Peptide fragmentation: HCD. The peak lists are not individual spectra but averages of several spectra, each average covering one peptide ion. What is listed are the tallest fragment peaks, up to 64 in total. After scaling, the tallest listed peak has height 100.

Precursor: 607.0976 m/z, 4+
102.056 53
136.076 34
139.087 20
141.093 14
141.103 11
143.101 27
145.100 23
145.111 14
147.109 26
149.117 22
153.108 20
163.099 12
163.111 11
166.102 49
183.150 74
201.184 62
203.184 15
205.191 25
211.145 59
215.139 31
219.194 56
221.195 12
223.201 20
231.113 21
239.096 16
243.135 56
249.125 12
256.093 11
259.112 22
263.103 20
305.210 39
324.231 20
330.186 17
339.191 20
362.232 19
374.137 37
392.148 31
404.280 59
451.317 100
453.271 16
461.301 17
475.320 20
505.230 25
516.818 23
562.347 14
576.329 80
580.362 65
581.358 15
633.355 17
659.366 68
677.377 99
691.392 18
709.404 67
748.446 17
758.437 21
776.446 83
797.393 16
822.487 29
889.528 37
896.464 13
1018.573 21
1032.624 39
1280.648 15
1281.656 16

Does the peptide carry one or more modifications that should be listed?
Yes. The peptide carries the following: an iTRAQ 8-plex tag on the N-terminus and an iTRAQ 8-plex tag on K16.

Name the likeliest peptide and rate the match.
[iTRAQ8plex]-VGDTVIEFDLPLLEEK[iTRAQ8plex]
Chance of being right: 99%

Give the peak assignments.
102.056 = Imm-E | 183.150 = int. LP-CO | 211.145 = int. LP | 215.139 = int. IE-CO | 243.135 = int. IE | 263.103 = int. FD | 305.210 = intact tag | 324.231 = int. LPL | 374.137 = int. EFD-H2O | 392.148 = int. EFD | 404.280 = b1 | 451.317 = y1 | 453.271 = int. PLLE | 461.301 = b2 | 505.230 = int. IEFD | 516.818 = y6^2 | 562.347 = y2-H2O | 576.329 = b3 | 580.362 = y2 | 581.358 = y2 iso1 | 659.366 = b4-H2O | 677.377 = b4 | 691.392 = y3-H2O | 709.404 = y3 | 748.446 = a5 | 758.437 = b5-H2O | 776.446 = b5 | 822.487 = y4 | 889.528 = b6 | 1018.573 = b7 | 1032.624 = y6